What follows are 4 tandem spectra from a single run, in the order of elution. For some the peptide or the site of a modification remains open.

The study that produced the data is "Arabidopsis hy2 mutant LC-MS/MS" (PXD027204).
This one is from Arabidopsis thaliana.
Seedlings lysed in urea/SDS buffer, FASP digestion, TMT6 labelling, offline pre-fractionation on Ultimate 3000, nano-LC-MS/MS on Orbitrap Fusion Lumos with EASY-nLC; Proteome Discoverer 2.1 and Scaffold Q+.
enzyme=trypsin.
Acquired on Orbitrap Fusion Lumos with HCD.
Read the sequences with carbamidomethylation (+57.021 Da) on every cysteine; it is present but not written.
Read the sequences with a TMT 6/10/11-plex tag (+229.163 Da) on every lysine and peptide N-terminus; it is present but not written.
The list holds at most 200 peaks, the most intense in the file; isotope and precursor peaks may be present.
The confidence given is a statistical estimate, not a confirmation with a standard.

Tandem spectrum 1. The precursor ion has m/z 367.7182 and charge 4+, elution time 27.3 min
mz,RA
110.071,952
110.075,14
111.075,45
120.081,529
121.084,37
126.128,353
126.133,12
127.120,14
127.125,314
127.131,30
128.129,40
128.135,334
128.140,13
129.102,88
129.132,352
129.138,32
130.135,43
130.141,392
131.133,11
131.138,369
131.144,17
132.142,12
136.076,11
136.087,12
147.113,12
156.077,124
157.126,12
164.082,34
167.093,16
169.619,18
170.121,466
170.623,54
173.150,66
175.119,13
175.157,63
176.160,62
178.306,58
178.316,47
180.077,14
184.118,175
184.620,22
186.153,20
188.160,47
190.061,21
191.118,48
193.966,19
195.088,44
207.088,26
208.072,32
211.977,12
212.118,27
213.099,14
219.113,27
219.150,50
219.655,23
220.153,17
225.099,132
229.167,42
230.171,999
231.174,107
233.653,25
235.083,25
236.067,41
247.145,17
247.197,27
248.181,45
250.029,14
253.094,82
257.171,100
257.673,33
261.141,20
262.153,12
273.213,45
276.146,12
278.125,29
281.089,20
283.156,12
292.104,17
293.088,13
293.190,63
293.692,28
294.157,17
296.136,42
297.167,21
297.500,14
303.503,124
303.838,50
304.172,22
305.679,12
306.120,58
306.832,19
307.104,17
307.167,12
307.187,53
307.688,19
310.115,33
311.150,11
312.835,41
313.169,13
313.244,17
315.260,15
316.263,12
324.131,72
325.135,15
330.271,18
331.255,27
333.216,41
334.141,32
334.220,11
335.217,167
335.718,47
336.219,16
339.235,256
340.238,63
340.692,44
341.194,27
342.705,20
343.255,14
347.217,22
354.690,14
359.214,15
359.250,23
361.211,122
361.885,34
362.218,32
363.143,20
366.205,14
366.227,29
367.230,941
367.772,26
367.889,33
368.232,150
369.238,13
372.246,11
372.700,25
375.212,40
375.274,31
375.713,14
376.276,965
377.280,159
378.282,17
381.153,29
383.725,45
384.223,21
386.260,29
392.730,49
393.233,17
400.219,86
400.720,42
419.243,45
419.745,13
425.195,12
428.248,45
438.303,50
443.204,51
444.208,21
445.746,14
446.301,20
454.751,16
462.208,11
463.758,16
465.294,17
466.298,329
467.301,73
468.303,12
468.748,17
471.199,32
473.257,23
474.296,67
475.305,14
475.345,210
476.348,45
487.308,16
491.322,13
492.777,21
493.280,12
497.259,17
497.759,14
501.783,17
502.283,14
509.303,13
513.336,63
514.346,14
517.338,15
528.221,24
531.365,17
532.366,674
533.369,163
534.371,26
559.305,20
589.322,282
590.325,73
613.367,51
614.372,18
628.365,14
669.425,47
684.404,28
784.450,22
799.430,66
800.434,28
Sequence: HVFAN(+0.98)HGVK
Certainty: near certain
Order taken from the database: none
Matched peaks: whole tag = 230.171; y1 = 376.276; Imm-H = 110.071; y3 = 532.366; Imm-F = 120.081; reporter ion = 130.141; reporter ion = 131.138; reporter ion = 126.128; reporter ion = 129.132; reporter ion = 128.135; b2 = 466.298; reporter ion = 127.125; a1 = 339.235; y2 = 475.345; b1 2+ = 184.118; y4 2+ = 335.217; y3 13C = 533.369; y1 13C = 377.280; N(+0.98)H-CO internal = 225.099; whole tag 13C = 231.174; b5 2+ = 400.219; N(+0.98)H internal = 253.094; b2 13C = 467.301; AN(+0.98)H internal = 324.131; b5 = 799.430; a1 13C = 340.238; b3 2+ = 307.187; b3 = 613.367; VF-CO internal = 219.150; a2 = 438.303; y5 2+ = 392.730; FA-CO internal = 191.118; y4 2+ 13C = 335.718; y4 = 669.425; y6 2+ = 428.248; y2 13C = 476.348; Imm-H 13C = 111.075; HG internal = 195.088; reporter ion = 130.135; b5 2+ 13C = 400.720; b6 3+ = 312.835; reporter ion = 128.129; Imm-F 13C = 121.084; N(+0.98)HG internal = 310.115; reporter ion = 129.138; FAN(+0.98) internal = 334.141; FAN(+0.98)H internal = 471.199; reporter ion = 127.131; AN(+0.98)HG internal = 381.153; b4 = 684.404; b5 13C = 800.434; FA internal = 219.113; y3 13C2 = 534.371; b2 2+ = 233.653; y1-NH3 = 359.250; b1 2+ 13C = 184.620; y5 = 784.450; b4 2+ = 342.705; b3 2+ 13C = 307.688; b3 13C = 614.372; y7 2+ = 501.783; HGV internal = 294.157; VF internal = 247.145; y1 13C2 = 378.282; y5 2+ 13C = 393.233; reporter ion = 131.144; b6 2+ = 468.748; b7 2+ = 497.259; VF-CO internal 13C = 220.153; y4 2+ 13C2 = 336.219; HG-CO internal = 167.093; AN(+0.98)H internal 13C = 325.135; b7 2+ 13C = 497.759; reporter ion = 127.120; y7 2+ 13C = 502.283; reporter ion = 128.140; b6 3+ 13C = 313.169; reporter ion 13C = 132.142; b2 13C2 = 468.303; reporter ion = 126.133; y5 3+ = 262.153; reporter ion = 131.133

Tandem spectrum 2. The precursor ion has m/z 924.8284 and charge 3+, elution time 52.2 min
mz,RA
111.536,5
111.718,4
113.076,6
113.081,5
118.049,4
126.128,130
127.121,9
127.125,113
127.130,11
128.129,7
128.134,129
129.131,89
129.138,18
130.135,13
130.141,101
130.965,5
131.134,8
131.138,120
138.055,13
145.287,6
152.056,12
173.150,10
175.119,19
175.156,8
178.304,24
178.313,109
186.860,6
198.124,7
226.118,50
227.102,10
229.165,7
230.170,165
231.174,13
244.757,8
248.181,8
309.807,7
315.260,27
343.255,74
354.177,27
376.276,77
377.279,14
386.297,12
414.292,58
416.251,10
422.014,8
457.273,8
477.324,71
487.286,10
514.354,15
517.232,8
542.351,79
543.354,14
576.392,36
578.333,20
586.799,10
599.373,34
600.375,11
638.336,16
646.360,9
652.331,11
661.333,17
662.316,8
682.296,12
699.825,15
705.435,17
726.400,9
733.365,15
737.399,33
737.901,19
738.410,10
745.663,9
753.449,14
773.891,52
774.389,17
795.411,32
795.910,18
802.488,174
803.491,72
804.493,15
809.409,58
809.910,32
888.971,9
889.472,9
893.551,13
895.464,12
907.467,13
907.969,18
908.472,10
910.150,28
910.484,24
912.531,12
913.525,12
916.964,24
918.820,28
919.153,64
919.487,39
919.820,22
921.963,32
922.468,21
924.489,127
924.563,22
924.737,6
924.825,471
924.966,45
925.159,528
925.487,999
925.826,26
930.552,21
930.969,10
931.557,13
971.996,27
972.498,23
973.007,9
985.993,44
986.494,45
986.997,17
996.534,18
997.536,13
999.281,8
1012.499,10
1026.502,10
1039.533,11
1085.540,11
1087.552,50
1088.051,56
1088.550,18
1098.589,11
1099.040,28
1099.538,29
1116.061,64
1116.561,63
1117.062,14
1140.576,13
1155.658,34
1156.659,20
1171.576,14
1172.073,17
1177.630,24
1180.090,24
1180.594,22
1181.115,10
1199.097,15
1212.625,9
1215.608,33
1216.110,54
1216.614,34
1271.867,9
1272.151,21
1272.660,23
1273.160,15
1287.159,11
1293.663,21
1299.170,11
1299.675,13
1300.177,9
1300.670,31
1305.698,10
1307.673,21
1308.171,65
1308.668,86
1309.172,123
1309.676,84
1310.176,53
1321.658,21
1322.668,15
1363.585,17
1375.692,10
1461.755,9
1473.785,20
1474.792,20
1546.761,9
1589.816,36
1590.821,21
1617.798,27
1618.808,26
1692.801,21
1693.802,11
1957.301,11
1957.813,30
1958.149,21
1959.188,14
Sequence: unassigned

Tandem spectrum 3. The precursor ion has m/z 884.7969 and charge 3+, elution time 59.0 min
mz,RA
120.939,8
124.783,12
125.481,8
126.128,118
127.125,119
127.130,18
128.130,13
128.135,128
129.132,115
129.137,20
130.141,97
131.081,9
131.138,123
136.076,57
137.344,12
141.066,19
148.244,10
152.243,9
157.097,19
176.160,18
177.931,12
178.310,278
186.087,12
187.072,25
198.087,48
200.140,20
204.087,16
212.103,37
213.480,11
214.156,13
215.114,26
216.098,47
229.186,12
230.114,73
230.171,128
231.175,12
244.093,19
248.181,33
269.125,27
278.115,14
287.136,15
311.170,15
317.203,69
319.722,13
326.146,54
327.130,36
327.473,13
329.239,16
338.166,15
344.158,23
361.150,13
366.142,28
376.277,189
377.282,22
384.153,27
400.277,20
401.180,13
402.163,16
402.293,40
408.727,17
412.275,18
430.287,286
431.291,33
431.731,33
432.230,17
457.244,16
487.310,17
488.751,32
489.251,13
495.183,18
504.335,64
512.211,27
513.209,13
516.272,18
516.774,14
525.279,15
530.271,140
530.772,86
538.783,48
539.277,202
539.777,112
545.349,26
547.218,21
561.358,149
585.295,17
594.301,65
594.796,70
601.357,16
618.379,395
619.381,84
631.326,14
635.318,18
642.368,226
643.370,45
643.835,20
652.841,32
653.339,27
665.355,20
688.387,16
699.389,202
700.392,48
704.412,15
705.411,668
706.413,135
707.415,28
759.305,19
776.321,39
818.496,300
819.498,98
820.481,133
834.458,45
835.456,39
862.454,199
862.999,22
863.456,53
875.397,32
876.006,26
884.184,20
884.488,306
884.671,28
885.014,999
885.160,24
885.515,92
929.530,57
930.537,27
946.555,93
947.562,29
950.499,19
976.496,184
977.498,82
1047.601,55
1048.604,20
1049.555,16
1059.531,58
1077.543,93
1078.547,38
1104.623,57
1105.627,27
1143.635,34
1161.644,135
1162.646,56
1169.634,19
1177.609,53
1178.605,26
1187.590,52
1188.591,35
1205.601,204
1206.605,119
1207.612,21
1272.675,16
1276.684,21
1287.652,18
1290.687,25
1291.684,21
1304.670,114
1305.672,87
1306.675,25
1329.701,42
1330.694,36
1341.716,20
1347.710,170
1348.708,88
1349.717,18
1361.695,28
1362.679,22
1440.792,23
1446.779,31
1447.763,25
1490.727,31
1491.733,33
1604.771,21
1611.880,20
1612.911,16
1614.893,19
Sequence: SLPN(+0.98)GYNTQVGEGGTQLSGGQK selected as M+1
Certainty: very likely
Order taken from the database: P3-N4
Matched peaks: y5 = 705.411; y4 = 618.379; y6 = 818.496; b2 = 430.287; b4 = 642.368; b9 = 1205.601; b5 = 699.389; b6 = 862.454; y1 = 376.277; b7 = 976.496; y12 = 1347.710; y3 = 561.358; y5 13C = 706.413; y10 = 1161.644; reporter ion = 128.135; whole tag = 230.171; reporter ion = 131.138; b9 13C = 1206.605; reporter ion = 127.125; reporter ion = 126.128; reporter ion = 129.132; b10 = 1304.670; y6 13C = 819.498; reporter ion = 130.141; b8 = 1077.543; y7 = 946.555; y12 13C = 1348.708; b10 13C = 1305.672; y4 13C = 619.381; b7 13C = 977.498; TQ internal = 230.114; b1 = 317.203; y2 = 504.335; b8-H2O = 1059.531; y7-NH3 = 929.530; Imm-Y = 136.076; y9 = 1104.623; y10 13C = 1162.646; y8 = 1047.601; NTQ-H2O internal = 326.146; a9 = 1177.609; b6 13C = 863.456; b9-H2O = 1187.590; NT-H2O internal = 198.087; b5 13C = 700.392; NT internal = 216.098; b4 13C = 643.370; a6 = 834.458; y12-H2O = 1329.701; a2 = 402.293; a6 13C = 835.456; b8 13C = 1078.547; TQ-H2O internal = 212.103; y12-H2O 13C = 1330.694; b9-H2O 13C = 1188.591; y10-H2O = 1143.635; b12 13C = 1491.733; b2 13C = 431.291; b12 = 1490.727; y13 = 1446.779; y7 13C = 947.562; y5 13C2 = 707.415; b11 = 1361.695; GTQ-H2O internal = 269.125; y7-NH3 13C = 930.537; y9 13C = 1105.627; a9 13C = 1178.605; y11 = 1290.687; GE internal = 187.072; b10 13C2 = 1306.675; NTQ internal = 344.158; y1 13C = 377.282; b9 13C2 = 1207.612; b14 = 1604.771; a10 = 1276.684; PN(+0.98)GYN internal = 547.218; y11 13C = 1291.684; y8 13C = 1048.604; reporter ion = 129.137; y12-H2O 2+ = 665.355; VG internal = 157.097; GEG internal = 244.093; y12 13C2 = 1349.717; b10-NH3 = 1287.652; reporter ion = 127.130; b2-H2O = 412.275; y2-NH3 = 487.310; y4-NH3 = 601.357; y11-H2O = 1272.675; y5-NH3 = 688.387; a8 = 1049.555; GTQ internal = 287.136; YN internal = 278.115; reporter ion = 128.130; whole tag 13C = 231.175; GQ internal = 186.087

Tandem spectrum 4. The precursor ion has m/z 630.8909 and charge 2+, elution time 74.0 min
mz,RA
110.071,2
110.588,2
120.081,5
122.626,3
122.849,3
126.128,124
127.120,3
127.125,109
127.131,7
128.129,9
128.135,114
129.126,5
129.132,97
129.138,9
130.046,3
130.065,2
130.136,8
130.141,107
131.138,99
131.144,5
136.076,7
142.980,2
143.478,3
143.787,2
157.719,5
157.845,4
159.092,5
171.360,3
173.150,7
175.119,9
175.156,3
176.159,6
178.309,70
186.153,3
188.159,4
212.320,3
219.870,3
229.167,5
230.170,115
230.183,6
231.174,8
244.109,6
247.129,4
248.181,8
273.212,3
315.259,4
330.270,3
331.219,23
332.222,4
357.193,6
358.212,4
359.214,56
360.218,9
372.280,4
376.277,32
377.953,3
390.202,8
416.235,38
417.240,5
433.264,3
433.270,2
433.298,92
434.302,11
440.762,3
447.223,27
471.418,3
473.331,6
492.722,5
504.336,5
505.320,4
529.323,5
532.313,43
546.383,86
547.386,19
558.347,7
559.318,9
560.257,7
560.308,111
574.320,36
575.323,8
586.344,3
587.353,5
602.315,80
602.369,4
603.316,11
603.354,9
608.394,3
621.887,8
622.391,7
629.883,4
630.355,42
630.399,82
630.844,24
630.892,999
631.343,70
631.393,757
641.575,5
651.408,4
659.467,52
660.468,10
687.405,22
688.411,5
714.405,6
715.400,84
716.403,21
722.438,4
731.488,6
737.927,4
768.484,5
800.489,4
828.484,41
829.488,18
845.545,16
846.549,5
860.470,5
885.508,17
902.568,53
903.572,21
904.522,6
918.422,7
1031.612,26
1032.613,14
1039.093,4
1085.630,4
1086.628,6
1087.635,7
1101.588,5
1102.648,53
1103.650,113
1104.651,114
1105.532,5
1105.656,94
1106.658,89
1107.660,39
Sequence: EGWIIGK
Certainty: near certain
Order taken from the database: none
Matched peaks: parent 2+ = 630.892; parent 2+ 13C = 631.393; reporter ion = 126.128; whole tag = 230.170; reporter ion = 128.135; reporter ion = 127.125; reporter ion = 130.141; reporter ion = 131.138; reporter ion = 129.132; y2 = 433.298; y3 = 546.383; b4 = 715.400; b3 = 602.315; b1 = 359.214; y6 = 902.568; y4 = 659.467; b5 = 828.484; b2 = 416.235; a3 = 574.320; y1 = 376.277; a1 = 331.219; a4 = 687.405; y6 13C = 903.572; b4 13C = 716.403; y3 13C = 547.386; b5 13C = 829.488; b6 = 885.508; y5 = 845.545; b3 13C = 603.316; y2 13C = 434.302; y4 13C = 660.468; b1 13C = 360.218; reporter ion = 129.138; reporter ion = 128.129; whole tag 13C = 231.174; a3 13C = 575.323; parent-H2O 2+ = 621.887; reporter ion = 130.136; parent-H2O 2+ 13C = 622.391; reporter ion = 127.131; GWI internal = 357.193; GW internal = 244.109; reporter ion = 129.126; y5 13C = 846.549; a4 13C = 688.411; reporter ion = 131.144; b2 13C = 417.240; Imm-W = 159.092; a5 = 800.489; a1 13C = 332.222; reporter ion = 127.120